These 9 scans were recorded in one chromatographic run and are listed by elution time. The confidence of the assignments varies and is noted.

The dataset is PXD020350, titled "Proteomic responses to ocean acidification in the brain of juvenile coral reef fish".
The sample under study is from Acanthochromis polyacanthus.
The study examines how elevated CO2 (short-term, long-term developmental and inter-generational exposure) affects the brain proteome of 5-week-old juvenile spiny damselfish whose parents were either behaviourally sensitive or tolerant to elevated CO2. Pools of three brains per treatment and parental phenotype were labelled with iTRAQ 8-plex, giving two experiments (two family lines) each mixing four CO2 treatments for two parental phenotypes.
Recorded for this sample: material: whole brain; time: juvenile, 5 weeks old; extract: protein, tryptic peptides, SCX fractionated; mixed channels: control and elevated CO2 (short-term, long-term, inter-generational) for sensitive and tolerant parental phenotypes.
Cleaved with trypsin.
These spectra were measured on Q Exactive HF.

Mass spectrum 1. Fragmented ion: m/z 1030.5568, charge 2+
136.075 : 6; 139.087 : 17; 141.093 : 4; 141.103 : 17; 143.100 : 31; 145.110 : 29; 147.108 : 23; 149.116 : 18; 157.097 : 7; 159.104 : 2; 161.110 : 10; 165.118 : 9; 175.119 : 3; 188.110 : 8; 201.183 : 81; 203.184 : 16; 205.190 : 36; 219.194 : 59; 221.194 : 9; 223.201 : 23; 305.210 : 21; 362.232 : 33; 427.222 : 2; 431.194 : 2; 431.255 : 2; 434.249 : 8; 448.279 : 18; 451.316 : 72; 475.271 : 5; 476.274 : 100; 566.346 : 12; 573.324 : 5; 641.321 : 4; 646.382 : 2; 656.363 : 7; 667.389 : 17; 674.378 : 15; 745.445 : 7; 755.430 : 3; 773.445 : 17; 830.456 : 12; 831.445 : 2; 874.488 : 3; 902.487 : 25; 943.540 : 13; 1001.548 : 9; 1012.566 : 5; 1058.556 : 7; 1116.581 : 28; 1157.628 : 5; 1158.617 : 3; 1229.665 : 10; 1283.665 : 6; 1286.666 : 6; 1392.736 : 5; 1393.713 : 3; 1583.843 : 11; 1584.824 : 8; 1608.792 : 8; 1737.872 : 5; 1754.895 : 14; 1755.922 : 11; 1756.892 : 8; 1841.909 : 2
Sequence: (+304.21)-GNPTVEVDLYTDK(+304.21) as its M+1 isotope - 99%
Observed mass: 2059.099 Da (M+1 peak)
Peak assignments: imm Y (136.075), whole tag (305.210), b_1 (362.232), a_2 (448.279), y_1 (451.316), b_2 (476.274), y_2 (566.346), b_3 (573.324), a_4 (646.382), b_4-H2O (656.363), y_3 (667.389), b_4 (674.378), a_5 (745.445), b_5-H2O (755.430), b_5 (773.445), y_4 (830.456), a_6 (874.488), b_6 (902.487), y_5 (943.540), b_7 (1001.548), y_6 (1058.556), b_8 (1116.581), y_7 (1157.628), b_9 (1229.665), y_8 (1286.666), b_10 (1392.736), y_11 (1583.843), b_12 (1608.792)

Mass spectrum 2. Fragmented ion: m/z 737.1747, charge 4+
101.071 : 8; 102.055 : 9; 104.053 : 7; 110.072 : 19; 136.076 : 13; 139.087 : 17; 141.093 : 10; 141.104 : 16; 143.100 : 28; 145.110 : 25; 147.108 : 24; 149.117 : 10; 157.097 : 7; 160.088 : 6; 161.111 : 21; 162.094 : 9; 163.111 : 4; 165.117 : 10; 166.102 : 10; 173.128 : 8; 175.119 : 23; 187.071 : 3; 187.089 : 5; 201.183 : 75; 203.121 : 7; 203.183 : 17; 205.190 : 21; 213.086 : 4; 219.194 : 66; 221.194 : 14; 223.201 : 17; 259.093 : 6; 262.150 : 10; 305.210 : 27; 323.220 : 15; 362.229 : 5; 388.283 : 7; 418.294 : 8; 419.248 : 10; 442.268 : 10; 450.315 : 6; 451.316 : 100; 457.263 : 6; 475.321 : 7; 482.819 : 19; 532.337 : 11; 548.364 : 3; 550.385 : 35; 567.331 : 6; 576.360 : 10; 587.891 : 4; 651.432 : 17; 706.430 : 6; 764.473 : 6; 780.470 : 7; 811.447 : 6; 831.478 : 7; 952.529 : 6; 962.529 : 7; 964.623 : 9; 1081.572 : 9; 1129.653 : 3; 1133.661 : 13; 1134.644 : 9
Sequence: (+304.21)-NLK(+304.21)PLGPM(+15.99)QFLGDEETVK(+304.21) as its M+1 isotope - 98%
From protein: Phosphoglycerate mutase (A0A3Q1G514) | Taxon: Acanthochromis polyacanthus | Observed mass: 2944.670 Da (M+1 peak)
Peak assignments: imm Q (101.071), imm E (102.055), imm M (104.053), whole tag (305.210), b_1 (419.248), y_1 (451.316), b_3^2+ (482.819), b_2 (532.337), y_2 (550.385), b_5^2+ (587.891), y_3 (651.432), y_4 (780.470), b_12-NH3^2+ (952.529), b_3 (964.623), y_7 (1081.572)

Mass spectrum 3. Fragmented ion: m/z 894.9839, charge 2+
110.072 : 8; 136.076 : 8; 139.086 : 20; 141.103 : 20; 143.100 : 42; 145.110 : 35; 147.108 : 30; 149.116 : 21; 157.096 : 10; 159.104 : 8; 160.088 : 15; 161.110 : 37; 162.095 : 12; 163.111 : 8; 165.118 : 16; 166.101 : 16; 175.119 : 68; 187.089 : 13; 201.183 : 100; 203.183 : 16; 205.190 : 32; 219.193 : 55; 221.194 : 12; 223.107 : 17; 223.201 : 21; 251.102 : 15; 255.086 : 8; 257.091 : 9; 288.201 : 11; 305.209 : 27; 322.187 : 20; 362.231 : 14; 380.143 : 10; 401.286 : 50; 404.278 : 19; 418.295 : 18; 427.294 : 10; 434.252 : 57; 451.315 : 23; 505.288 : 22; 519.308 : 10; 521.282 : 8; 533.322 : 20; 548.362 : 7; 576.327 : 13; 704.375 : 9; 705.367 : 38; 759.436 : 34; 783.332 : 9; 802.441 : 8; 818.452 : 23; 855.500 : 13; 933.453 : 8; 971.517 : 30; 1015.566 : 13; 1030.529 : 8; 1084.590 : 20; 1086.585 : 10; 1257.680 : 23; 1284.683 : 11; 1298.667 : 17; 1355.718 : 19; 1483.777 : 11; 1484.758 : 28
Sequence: (+304.21)-GINDGGDLPEDLLR as its M+1 isotope - 55%; or another sequence or form - 45%
Observed mass: 1787.953 Da (M+1 peak)
Peak assignments: y_1 (175.119), y_2 (288.201), whole tag (305.209), b_1 (362.231), y_3 (401.286), b_4 (704.375), y_7 (855.500), b_7 (933.453)

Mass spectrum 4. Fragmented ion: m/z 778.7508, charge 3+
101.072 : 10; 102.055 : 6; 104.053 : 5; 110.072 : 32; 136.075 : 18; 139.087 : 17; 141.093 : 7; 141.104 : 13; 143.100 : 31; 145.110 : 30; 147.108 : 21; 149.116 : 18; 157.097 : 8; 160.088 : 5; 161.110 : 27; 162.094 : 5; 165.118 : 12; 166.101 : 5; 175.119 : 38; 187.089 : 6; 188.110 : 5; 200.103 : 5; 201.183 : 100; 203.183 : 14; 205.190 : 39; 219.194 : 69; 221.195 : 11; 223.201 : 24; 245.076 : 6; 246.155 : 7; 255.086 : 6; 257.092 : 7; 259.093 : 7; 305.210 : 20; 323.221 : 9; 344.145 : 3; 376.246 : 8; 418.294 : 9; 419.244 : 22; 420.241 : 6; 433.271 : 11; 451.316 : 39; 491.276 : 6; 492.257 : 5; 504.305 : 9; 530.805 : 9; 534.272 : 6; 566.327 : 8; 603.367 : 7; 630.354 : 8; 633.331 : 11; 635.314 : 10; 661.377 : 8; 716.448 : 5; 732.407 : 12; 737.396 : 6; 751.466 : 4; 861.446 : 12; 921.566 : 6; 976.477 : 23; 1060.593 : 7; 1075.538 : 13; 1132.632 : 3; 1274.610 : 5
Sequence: (+304.21)-RLQQTQ(+0.98)AQVDEVVDIMR - 35%; or (+304.21)-RLQ(+0.98)QTQAQVDEVVDIMR - 35%; or (+304.21)-RLQQ(+0.98)TQAQVDEVVDIMR - 25%
Too few site-determining ions to place the modification firmly.
Observed mass: 2333.231 Da
Peak assignments for the leading candidate: imm Q (101.072), imm E (102.055), imm M (104.053), y_1 (175.119), y_3 (419.244), b_6^2+ (530.805), y_4 (534.272), b_7^2+ (566.327), b_8^2+ (630.354), y_5 (633.331), y_6 (732.407), b_10^2+ (737.396), y_7 (861.446), y_8 (976.477), b_6 (1060.593), y_9 (1075.538)

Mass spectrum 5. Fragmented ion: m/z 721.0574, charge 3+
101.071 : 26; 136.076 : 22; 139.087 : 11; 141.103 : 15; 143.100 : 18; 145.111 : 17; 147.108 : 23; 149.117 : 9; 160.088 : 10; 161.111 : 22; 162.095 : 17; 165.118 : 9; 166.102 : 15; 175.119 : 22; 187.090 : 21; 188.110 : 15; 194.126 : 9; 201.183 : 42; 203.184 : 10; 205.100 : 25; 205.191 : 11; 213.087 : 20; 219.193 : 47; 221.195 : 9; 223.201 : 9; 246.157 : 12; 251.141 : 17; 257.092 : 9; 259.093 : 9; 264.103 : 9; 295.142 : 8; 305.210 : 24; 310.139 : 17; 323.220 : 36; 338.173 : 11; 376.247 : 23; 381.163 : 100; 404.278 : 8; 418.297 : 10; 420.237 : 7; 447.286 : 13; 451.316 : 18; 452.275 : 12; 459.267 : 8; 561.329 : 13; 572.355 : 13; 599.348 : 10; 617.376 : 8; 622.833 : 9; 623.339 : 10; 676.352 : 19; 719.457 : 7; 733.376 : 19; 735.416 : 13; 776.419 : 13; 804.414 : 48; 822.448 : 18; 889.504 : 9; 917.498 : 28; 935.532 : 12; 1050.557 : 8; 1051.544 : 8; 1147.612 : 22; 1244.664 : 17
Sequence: (+304.21)-AANN(+0.98)GALPPDLSYIVNAR - 99%
From protein: Cytochrome c1, heme protein, mitochondrial (A0A3Q1H146) | Taxon: Acanthochromis polyacanthus | Observed mass: 2160.150 Da
Peak assignments: imm Y (136.076), y_1 (175.119), y_2 (246.157), whole tag (305.210), int PPD (310.139), b_1 (376.247), b_2 (447.286), y_4 (459.267), b_3 (561.329), y_5 (572.355), y_11^2+ (622.833), y_11^2+ isotope (623.339), b_4 (676.352), b_5 (733.376), y_6 (735.416), a_6 (776.419), b_6 (804.414), y_7 (822.448), a_7 (889.504), b_7 (917.498), y_8 (935.532), y_9 (1050.557), y_10 (1147.612), y_11 (1244.664)

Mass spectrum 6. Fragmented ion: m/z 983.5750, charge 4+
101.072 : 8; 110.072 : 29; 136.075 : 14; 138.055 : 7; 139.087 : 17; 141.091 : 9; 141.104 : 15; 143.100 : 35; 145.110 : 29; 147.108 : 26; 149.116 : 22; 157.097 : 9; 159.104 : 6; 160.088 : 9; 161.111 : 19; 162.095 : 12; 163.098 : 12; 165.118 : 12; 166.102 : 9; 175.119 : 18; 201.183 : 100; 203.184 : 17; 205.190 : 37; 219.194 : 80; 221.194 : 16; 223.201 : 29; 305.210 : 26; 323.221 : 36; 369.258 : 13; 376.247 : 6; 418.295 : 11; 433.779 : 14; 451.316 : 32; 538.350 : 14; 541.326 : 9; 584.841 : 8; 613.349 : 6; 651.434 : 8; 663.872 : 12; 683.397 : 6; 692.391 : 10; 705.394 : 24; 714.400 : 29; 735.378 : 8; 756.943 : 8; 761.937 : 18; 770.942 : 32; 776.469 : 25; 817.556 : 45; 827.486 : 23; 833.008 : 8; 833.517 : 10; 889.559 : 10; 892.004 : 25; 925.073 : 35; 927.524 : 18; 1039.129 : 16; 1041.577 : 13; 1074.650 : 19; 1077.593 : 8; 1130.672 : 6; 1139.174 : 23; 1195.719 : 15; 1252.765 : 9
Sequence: (+304.21)-K(+304.21)EGSASGTTLLEALDAILPPARPTDK(+304.21)PLR as its M+1 isotope - 99%
Observed mass: 3930.271 Da (M+1 peak)
Peak assignments: y_1 (175.119), whole tag (305.210), b_1^2+ (369.258), b_2^2+ (433.779), b_5^2+ (541.326), b_6^2+ (584.841), b_7^2+ (613.349), b_8^2+ (663.872), b_9-H2O^2+ (705.394), b_9^2+ (714.400), b_10-H2O^2+ (761.937), b_10^2+ (770.942), y_11^2+ (776.469), y_4 (817.556), b_11^2+ (827.486), y_12^2+ (833.008), y_12^2+ isotope (833.517), y_13^2+ (889.559), b_12^2+ (892.004), y_14^2+ (925.073), b_13^2+ (927.524), y_16^2+ (1039.129), b_15^2+ (1041.577), y_17^2+ (1074.650), y_7 (1130.672), y_18^2+ (1139.174), y_19^2+ (1195.719)

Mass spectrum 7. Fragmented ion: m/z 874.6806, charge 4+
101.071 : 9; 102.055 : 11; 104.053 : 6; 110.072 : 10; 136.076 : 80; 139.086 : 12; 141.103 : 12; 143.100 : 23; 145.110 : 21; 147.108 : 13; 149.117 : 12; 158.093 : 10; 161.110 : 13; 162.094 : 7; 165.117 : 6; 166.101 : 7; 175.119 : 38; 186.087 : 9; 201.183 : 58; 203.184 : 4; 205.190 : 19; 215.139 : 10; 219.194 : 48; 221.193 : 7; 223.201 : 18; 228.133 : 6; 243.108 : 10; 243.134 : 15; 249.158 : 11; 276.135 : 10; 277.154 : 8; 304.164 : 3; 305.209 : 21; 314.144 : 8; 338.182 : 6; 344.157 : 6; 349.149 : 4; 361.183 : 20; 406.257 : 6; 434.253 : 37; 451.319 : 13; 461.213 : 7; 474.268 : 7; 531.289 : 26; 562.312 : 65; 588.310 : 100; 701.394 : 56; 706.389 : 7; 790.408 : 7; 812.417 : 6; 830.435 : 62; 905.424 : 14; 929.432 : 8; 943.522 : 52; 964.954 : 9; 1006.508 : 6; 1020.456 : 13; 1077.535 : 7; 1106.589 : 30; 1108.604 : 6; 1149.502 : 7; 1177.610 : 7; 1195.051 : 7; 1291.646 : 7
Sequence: (+304.21)-EQPMDDEM(+15.99)K(+304.21)EAFQNAYLELGGLGER as its M+1 isotope - 95%
Observed mass: 3494.693 Da (M+1 peak)
Peak assignments: imm Q (101.071), imm E (102.055), imm M (104.053), imm Y (136.076), y_1-NH3 (158.093), y_1 (175.119), int NA (186.087), int LE-CO (215.139), int LGG (228.133), int QN (243.108), int LE (243.134), int YL-CO (249.158), int FQ (276.135), int YL (277.154), y_2 (304.164), int QNA (314.144), y_3-NH3 (344.157), int NAY (349.149), y_3 (361.183), a_1 (406.257), b_1 (434.253), int AFQN (461.213), y_4 (474.268), y_5 (531.289), b_2 (562.312), y_6 (588.310), y_7 (701.394), b_4 (790.408), y_8-H2O (812.417), y_8 (830.435), b_5 (905.424), b_10^2+ (929.432), y_9 (943.522), b_11^2+ (964.954), b_6 (1020.456), y_10 (1106.589), b_7 (1149.502), y_11 (1177.610), b_15^2+ (1195.051), y_12 (1291.646)

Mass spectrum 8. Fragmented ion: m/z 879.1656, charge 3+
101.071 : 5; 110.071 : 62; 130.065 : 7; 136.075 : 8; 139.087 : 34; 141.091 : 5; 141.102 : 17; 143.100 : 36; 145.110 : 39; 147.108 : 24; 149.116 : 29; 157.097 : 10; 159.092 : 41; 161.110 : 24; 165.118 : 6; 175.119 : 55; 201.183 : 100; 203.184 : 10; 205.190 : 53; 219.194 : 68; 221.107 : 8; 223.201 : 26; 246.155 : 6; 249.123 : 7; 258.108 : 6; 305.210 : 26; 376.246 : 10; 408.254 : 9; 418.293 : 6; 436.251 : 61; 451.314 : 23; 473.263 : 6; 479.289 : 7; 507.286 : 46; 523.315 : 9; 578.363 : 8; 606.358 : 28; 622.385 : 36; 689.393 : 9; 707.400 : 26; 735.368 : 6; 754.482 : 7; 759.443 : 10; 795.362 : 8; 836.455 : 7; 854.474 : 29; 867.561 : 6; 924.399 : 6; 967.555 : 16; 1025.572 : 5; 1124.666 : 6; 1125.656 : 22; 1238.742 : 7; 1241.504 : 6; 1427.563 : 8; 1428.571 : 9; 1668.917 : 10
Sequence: (+304.21)-MAVTFIGNSTAIQ(+0.98)ELFK(+304.21)R - 75%; or (+304.21)-MAVTFIGNSTAIQELFK(+304.21)R as its M+1 isotope - 10%; or (+304.21)-MAVTFIGN(+0.98)STAIQELFK(+304.21)R - 5%
From protein: Tubulin beta chain (A0A3Q1EK68) | Taxon: Acanthochromis polyacanthus | Observed mass: 2634.475 Da
Peak assignments for the leading candidate: y_1 (175.119), whole tag (305.210), a_1 (408.254), b_1 (436.251), a_2 (479.289), b_2 (507.286), a_3 (578.363), b_3 (606.358), b_4-H2O (689.393), b_4 (707.400), y_3 (754.482), b_5-H2O (836.455), b_5 (854.474), y_4 (867.561), b_6 (967.555), y_6 (1125.656), y_7 (1238.742), y_12 (1668.917)

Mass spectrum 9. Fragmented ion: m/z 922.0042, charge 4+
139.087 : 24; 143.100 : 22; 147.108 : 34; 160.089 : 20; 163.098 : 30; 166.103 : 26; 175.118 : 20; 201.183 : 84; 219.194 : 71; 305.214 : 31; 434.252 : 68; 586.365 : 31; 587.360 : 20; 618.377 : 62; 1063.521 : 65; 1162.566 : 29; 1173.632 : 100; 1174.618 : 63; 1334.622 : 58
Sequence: (+304.21)-ELASQDDVDGFLVGGASLK(+304.21)PEFVDIINAR as its M+1 isotope - 90%
From protein: Triosephosphate isomerase (A0A3Q1FIP2) | Taxon: Acanthochromis polyacanthus | Observed mass: 3683.988 Da (M+1 peak)
Peak assignments: y_1 (175.118), whole tag (305.214), b_1 (434.252), y_5 (586.365), b_3 (618.377), b_7 (1063.521), b_8 (1162.566), y_10 (1173.632), b_10 (1334.622)